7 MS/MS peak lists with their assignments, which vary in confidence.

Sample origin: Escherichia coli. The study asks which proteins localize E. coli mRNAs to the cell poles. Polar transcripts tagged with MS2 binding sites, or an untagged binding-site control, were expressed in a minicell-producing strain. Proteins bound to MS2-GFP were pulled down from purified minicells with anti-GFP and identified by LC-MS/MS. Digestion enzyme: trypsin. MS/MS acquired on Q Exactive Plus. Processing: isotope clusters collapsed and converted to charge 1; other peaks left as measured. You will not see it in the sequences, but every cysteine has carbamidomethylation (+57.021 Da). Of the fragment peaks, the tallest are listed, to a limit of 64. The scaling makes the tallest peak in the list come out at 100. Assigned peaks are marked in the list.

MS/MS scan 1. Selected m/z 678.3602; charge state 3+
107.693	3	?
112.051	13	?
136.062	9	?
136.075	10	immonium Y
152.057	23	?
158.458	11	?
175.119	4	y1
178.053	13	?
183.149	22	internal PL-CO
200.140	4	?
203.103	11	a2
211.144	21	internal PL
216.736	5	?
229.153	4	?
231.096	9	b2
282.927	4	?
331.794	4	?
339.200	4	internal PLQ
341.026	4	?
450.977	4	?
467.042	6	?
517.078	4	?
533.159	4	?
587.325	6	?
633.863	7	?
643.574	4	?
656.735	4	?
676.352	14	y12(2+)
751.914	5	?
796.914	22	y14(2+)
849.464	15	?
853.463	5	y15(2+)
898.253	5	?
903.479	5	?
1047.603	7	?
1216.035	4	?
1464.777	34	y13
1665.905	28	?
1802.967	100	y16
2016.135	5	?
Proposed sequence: TEPLQITTELPGRTSAYR [probable, 90%]
Elemental formula: C88H145N25O30
Explained intensity: 55%
Source protein: Multidrug efflux pump subunit AcrA (acrA, P0AE07)
Organism: Escherichia coli

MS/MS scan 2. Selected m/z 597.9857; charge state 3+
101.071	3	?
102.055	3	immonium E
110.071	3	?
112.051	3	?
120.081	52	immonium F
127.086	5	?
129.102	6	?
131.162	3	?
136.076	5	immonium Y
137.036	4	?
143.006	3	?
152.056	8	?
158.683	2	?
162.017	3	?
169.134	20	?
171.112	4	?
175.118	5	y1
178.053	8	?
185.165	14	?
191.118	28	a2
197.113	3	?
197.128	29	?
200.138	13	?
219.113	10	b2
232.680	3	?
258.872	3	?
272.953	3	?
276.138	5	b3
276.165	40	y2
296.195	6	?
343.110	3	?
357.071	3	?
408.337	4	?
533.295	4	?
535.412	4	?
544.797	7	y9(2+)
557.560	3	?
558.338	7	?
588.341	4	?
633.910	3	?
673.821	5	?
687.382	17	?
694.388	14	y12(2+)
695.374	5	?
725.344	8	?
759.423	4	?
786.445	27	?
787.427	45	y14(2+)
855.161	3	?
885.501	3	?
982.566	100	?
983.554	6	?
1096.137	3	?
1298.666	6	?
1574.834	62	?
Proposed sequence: AFGESLVAYRPPIDTR [probable, 90%]
Elemental formula: C81H126N22O24
Explained intensity: 33%
Source protein: Respiratory nitrate reductase 2 alpha chain (narZ, P19319)
Organism: Escherichia coli

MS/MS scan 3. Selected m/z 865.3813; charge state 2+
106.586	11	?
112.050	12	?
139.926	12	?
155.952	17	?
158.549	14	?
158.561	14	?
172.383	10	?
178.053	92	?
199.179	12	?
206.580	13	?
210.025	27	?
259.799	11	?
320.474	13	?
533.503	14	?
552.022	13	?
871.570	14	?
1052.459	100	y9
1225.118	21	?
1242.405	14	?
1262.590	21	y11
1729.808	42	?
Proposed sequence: YCGSPIPLSFDECGK [possible, 60%]

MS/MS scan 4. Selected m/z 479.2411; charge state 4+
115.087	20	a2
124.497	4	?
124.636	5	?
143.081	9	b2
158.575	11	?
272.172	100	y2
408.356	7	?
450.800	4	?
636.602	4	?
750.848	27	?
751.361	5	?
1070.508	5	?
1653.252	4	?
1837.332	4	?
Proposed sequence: AAGGNTTSGSKGQNAPKDPR [possible, 60%]

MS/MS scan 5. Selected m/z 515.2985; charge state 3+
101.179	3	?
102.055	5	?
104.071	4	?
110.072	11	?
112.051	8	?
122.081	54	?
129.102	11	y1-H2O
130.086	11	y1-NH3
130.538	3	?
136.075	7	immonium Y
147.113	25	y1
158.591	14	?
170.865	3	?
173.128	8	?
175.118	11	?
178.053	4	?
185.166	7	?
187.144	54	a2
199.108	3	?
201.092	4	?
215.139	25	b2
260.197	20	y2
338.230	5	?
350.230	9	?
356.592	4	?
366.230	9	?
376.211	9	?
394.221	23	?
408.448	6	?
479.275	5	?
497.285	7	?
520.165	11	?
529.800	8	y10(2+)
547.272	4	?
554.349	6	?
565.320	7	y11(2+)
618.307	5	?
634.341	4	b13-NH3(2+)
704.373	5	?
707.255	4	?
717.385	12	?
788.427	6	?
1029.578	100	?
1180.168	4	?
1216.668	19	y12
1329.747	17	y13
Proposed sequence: TLLSAAGYGPQKPLK [probable, 90%]
Elemental formula: C71H118N18O20
Explained intensity: 36%
Source protein: Periplasmic murein peptide-binding protein MppA (mppA, P77348)
Organism: Escherichia coli

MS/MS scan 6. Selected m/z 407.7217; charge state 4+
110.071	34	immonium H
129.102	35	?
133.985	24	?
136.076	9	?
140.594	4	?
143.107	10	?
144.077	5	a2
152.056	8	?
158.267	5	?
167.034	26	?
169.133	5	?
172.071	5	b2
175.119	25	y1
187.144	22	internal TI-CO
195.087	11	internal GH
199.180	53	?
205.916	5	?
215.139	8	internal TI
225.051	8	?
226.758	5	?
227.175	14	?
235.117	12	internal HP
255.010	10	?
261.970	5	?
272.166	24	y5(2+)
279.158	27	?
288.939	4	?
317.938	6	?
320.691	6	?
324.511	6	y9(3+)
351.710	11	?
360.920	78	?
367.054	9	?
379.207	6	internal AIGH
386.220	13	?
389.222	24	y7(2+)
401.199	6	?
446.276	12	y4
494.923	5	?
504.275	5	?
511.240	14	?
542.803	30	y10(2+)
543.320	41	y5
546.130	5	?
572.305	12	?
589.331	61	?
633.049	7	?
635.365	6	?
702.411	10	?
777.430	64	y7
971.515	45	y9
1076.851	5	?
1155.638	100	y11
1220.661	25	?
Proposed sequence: NGSTIAIGHPHPATVR [confident, 99%]
Elemental formula: C70H114N24O21
Explained intensity: 47%
Source protein: Uncharacterized protein YibQ (yibQ, P37691)
Organism: Escherichia coli

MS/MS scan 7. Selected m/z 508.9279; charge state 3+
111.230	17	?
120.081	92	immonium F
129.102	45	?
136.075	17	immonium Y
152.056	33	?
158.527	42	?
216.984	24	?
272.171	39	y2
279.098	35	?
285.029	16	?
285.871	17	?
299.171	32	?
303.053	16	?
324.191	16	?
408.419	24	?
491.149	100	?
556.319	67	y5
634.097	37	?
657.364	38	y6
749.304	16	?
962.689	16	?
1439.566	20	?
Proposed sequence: LFDYLTDTGNLPR [probable, 90%]
Elemental formula: C69H105N17O22
Explained intensity: 33%
Source protein: Bacterial non-heme ferritin (ftnA, P0A9A0)
Organism: Escherichia coli